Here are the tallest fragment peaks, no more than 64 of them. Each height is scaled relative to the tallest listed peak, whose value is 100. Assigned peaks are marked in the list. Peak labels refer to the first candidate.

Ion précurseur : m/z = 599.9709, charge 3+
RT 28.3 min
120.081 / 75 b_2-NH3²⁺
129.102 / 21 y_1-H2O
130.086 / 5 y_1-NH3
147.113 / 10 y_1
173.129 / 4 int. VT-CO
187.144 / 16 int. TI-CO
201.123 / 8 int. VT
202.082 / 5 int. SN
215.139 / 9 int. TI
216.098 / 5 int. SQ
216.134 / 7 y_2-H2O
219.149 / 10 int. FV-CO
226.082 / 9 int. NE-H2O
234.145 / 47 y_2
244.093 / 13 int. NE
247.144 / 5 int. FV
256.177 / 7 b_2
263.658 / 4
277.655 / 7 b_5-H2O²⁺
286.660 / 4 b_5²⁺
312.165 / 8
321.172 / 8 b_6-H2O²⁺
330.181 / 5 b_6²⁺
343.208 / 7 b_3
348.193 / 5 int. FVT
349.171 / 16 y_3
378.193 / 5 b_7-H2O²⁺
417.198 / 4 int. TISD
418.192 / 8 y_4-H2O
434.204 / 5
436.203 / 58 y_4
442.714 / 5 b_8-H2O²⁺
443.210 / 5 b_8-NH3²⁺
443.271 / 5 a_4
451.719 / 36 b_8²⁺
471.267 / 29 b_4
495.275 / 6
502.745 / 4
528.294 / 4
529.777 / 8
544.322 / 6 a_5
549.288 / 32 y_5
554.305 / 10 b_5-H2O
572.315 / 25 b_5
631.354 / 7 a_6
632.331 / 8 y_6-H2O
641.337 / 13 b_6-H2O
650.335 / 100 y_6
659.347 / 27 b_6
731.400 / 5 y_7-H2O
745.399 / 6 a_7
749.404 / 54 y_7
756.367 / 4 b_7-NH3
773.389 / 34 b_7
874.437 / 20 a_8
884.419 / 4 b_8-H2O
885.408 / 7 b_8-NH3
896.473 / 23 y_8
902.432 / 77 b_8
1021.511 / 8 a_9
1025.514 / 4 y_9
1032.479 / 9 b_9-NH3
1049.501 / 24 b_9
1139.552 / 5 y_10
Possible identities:
#1 RVSQTSNEFVTISDSK - 0.99
Modified residues: none | Share of listed intensity explained: 96% | Bond coverage: 14 of 15

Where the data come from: For these spectra the fragmentation method was HCD. The sample consists of synthetic peptides.